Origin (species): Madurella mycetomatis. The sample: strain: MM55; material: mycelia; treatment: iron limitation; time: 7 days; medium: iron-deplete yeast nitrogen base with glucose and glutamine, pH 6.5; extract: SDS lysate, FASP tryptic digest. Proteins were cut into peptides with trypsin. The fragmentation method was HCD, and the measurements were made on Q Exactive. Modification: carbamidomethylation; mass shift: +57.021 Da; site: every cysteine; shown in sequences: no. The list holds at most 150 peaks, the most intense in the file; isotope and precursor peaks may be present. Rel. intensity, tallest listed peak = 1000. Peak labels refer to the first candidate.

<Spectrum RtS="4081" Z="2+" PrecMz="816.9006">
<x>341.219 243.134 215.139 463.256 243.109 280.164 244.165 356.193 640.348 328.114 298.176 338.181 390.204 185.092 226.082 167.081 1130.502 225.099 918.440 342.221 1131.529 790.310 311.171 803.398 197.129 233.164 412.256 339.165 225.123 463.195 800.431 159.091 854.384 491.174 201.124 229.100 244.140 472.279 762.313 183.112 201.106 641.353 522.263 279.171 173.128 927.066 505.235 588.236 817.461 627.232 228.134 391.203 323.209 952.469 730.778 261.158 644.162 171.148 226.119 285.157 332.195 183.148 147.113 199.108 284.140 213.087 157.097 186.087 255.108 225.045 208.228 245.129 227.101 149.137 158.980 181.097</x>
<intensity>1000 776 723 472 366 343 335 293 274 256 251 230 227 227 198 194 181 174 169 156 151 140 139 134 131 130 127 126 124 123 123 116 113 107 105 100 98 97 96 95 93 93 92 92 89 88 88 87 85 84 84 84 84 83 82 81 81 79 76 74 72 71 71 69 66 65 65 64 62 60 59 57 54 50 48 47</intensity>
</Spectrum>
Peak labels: y1+ at 147.113 | y2+ at 244.165 | y3+ at 341.219 | y4+ at 412.256 | y6+ at 640.348 | y8+ at 918.440 | b2+ at 243.134 | b3+ at 390.204 | y3-H2O+ at 323.209 | b2-H2O+ at 225.123 | a2+ at 215.139 | int(PDD) at 328.114 | int(PDDY) at 491.174 | b2+ isotope at 244.140 | y3+ isotope at 342.221 | y6+ isotope at 641.353
Peptide call: ELFLPDDYPMAPPK 99%
Molecular formula: C77H113N15O22S
Calculated mass: 1631.7905 Da
Mass error: -2.4 ppm
Explained intensity: 39%
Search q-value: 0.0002
Neutral mass: 1631.787 Da
Peptide ends: one end was not made by the enzyme
Order not shown by the fragments: E1-L2, L4-D6, D7-Y8, P9-M10